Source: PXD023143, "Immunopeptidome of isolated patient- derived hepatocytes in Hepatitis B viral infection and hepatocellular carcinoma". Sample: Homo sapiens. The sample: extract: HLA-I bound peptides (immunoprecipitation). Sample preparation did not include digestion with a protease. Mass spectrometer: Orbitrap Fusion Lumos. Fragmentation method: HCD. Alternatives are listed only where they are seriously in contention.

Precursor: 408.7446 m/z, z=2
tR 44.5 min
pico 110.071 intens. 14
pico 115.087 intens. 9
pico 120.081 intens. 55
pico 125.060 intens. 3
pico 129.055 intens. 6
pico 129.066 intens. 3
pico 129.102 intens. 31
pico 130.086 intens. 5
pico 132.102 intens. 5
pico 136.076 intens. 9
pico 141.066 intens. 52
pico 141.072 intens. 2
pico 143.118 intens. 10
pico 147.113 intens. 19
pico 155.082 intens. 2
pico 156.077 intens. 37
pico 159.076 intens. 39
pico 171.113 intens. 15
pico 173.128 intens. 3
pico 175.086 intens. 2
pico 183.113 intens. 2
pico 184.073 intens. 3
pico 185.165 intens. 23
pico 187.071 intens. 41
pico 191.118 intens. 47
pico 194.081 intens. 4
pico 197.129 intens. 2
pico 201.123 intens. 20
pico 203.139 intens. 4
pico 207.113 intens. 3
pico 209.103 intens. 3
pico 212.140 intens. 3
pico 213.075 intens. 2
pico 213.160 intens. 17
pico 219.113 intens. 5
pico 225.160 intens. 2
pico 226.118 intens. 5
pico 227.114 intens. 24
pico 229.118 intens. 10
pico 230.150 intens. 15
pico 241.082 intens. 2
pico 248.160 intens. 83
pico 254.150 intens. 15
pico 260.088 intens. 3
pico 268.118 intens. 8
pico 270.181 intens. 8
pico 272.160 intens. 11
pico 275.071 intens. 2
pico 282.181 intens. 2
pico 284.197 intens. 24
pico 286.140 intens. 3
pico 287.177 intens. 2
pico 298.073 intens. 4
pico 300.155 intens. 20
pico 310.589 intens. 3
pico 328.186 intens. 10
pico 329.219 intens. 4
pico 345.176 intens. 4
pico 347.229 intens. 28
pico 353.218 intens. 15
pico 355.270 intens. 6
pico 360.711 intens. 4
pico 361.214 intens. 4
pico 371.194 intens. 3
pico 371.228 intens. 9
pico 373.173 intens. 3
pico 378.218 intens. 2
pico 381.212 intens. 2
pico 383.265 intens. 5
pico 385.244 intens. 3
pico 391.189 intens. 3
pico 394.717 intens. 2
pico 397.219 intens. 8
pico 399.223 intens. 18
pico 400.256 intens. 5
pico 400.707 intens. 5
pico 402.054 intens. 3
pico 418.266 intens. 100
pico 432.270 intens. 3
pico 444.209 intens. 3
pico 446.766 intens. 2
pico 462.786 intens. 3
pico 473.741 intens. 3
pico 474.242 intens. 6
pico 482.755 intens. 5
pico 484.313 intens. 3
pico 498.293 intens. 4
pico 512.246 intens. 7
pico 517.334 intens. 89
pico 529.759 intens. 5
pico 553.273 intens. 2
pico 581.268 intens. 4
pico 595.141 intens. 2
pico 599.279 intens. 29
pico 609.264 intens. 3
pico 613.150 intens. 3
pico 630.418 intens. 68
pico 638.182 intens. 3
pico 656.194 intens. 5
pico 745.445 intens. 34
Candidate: ADLVAVTK [99%]
Formula: C36H65N9O12
Calculated monoisotopic mass: 815.4753 Da
Matched intensity: 60%
Bonds covered: 7 of 7
Source protein: Methylmalonic aciduria type A protein, mitochondrial (MMAA, Q8IVH4)
Protein positions: 283-290
Taxon: Homo sapiens
Precursor neutral mass: 815.475 Da
Residues whose order the peaks leave open: none
Peak assignments:
129.102	y1-H2O
130.086	y1-NH3
143.118	int. VA-CO
147.113	y1
159.076	a2
171.113	int. VA
185.165	int. LV-CO
187.071	b2
201.123	y4-NH3^2+
213.160	int. LV
229.118	int. DL
230.150	y2-H2O
248.160	y2
270.181	int. VAV
272.160	a3
284.197	int. LVA
300.155	b3
328.186	int. DLV
329.219	y3-H2O
347.229	y3
371.228	a4
381.212	b4-H2O
383.265	int. LVAV
399.223	b4
400.256	y4-H2O
418.266	y4
517.334	y5
630.418	y6
745.445	y7